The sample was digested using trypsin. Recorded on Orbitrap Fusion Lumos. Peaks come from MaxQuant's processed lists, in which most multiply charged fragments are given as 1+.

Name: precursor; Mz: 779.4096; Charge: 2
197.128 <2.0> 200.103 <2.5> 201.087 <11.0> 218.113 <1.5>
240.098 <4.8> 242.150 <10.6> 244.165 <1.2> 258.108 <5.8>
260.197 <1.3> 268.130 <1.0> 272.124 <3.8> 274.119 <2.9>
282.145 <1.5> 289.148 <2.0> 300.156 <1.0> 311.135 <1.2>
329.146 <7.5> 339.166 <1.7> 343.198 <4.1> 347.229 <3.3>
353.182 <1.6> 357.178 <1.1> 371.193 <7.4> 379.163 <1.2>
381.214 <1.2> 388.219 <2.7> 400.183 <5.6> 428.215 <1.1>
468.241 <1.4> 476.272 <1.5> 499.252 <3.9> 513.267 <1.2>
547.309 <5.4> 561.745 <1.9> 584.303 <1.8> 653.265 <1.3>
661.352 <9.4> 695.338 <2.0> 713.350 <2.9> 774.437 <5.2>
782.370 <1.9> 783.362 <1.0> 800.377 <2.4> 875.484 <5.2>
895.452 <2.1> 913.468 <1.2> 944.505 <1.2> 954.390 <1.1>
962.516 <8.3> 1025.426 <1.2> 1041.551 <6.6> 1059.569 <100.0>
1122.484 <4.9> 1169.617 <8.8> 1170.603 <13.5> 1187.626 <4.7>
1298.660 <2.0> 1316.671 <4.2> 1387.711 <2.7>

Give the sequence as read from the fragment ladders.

Taking the precursor at m/z 779.4096 with its charge of 2+, we get a neutral mass of 1556.805 Da.

Take water plus a proton (19.018) as the start and read the y series from the C-terminus:
y2 260.197: +241.179 = a gap that could be K + L/I
y3 347.229: +87.032 = S
y4 476.272: +129.043 = E
y5 547.309: +71.037 = A
y6 661.352: +114.043 = N
y7 774.437: +113.085 = L/I
y8 875.484: +101.047 = T
y9 962.516: +87.032 = S
y10 1059.569: +97.053 = P
y11 1187.626: +128.057 = Q
y12 1316.671: +129.045 = E
y13 1387.711: +71.040 = A
MH+ exceeds the last y ion by 170.10, corresponding to a gap that could be A + V, or G + L/I

In the b series, reading runs from the N-terminus and begins at a proton (1.007):
b? 242.150: +241.143 = a gap that could be L/I + Q
b? 371.193: +129.043 = E
b? 499.252: +128.059 = Q

Combined: [170.10]AEQPSTLNAES[241.179]. These steps give only the mass of each gap. L is written for L/I.

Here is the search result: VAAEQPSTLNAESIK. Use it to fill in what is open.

170.10 Da is VA, whose residues add up to 170.106.
241.179 Da is IK, whose residues add up to 241.179.
Calculated mass 1556.805 Da; observed 1556.805 Da.

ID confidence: almost certain
Annotated peaks: y10 1059.57, y11-NH3 1170.60, internal AE 201.09, b3 242.15, y6 661.35, y11-H2O 1169.62, y9 962.52, internal AEQ 329.15, b4 371.19, y10-H2O 1041.55, internal EQ 258.11, internal AAEQ 400.18, y5 547.31, y7 774.44, y8 875.48, internal EQ-H2O 240.10, y11 1187.63, y12 1316.67, a4 343.20, b5 499.25, internal AAE 272.12, y3 347.23, y13 1387.71, y12-H2O 1298.66, internal PSTLNA 584.30, b4-H2O 353.18, y4 476.27, y2 260.20, y9-H2O 944.51, internal PSTLN 513.27, internal AEQ-H2O 311.14, internal LNAE 428.22